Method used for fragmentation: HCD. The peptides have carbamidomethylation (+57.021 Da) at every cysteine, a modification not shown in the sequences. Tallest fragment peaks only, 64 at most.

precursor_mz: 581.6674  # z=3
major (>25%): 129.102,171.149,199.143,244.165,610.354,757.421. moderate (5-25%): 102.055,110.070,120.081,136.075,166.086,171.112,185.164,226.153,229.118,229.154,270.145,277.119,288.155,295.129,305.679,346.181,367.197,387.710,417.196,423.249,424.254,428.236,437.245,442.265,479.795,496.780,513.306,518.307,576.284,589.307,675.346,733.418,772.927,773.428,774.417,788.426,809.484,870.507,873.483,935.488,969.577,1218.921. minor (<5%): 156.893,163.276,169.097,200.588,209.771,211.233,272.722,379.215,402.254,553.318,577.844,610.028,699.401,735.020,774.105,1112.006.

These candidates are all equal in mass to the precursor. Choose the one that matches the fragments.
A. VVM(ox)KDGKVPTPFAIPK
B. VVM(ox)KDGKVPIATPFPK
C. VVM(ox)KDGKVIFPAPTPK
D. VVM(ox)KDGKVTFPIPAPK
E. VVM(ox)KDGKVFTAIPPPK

(C)
Ion types: b and y; matched: 13 for A, 13 for B, 18 for C, 13 for D and 14 for E.

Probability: 99%
Labelled peaks: 120.081 is imm F; 129.102 is y1-H2O; 169.097 is PA internal; 171.149 is a2; 199.143 is b2; 226.153 is y2-H2O; 244.165 is y2; 270.145 is APT internal; 305.679 is y6++; 346.181 is b3; 367.197 is PAPT internal; 379.215 is y7++; 387.710 is b7++; 424.254 is y4-H2O; 428.236 is b8-H2O++; 437.245 is b8++; 442.265 is y4; 513.306 is y5; 577.844 is y11++; 589.307 is b5; 610.354 is y6; 757.421 is y7; 772.927 is y14++; 773.428 is y14++ M+1; 774.417 is b7; 809.484 is b8-CH4SO; 870.507 is y8; 873.483 is b8; 969.577 is y9